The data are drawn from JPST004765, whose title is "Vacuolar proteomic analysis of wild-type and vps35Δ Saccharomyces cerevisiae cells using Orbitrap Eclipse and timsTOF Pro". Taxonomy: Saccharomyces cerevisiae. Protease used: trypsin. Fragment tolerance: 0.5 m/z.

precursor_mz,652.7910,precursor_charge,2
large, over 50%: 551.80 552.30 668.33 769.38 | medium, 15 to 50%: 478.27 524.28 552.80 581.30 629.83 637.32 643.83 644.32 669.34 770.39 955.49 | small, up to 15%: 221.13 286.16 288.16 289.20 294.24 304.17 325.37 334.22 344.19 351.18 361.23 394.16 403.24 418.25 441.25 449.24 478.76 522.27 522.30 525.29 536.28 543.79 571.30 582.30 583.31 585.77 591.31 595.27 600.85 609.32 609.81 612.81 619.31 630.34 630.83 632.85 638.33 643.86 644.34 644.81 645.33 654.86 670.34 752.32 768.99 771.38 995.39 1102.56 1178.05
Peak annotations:
y3-17: 344.19
y3: 361.23
y8^2: 478.27
y4: 524.28
y4 isotope: 525.29
b4: 536.28
y9^2: 551.80
y5: 581.30
y5 isotope: 582.30
b5-18: 619.31
b5: 637.32
b5 isotope: 638.33
precursor-18^2: 643.83
y6: 668.33
y7-17: 752.32
y7: 769.38
y7 isotope: 770.39
y8: 955.49
y9: 1102.56
Suggested sequence: SDFK(cm)TSGYADR - favoured